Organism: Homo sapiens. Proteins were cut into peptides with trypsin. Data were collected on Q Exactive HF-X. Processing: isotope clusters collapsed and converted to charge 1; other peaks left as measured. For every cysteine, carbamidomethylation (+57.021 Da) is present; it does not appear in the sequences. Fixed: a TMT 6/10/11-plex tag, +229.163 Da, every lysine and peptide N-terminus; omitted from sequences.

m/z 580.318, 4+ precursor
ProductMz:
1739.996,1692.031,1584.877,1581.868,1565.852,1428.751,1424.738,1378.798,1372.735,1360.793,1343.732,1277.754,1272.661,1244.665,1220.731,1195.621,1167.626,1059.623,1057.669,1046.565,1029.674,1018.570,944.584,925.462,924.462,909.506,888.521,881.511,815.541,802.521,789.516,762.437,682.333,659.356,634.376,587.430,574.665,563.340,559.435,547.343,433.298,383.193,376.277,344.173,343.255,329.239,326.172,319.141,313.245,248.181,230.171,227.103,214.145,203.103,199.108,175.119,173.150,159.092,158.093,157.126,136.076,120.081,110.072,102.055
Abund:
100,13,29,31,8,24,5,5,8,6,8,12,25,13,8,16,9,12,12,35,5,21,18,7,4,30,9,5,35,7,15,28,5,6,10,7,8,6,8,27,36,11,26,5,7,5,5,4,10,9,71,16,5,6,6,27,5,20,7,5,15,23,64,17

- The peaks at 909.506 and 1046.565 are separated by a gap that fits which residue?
  The difference is 137.059, which corresponds to histidine (H), residue mass 137.059.

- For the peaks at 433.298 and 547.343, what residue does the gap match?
  Subtraction gives 114.045, which matches the residue mass of asparagine (N) (114.043).

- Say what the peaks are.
  376.28 = y1, 433.30 = y2, 547.34 = y3, 343.26 = b1, 563.34 = b3, 634.38 = b4, 762.44 = b5, 909.51 = b6, 1046.57 = b7, 1272.66 = b9, 1428.75 = b11, 659.36 = y4-NH3, 881.51 = a6, 1018.57 = a7, 1244.67 = a9, 326.17 = int. PEV, 383.19 = int. PEVG, 102.06 = immonium E, 110.07 = immonium H, 120.08 = immonium F, 136.08 = immonium Y, 230.17 = tag ion

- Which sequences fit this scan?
    LYGAQFHPEVGLTENGK (0.99)

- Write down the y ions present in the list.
  y1, y2 and y3.

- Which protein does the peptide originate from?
  GMP synthase [glutamine-hydrolyzing] (GMPS, P49915), residues 184 to 200.

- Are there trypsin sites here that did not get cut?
  No, none.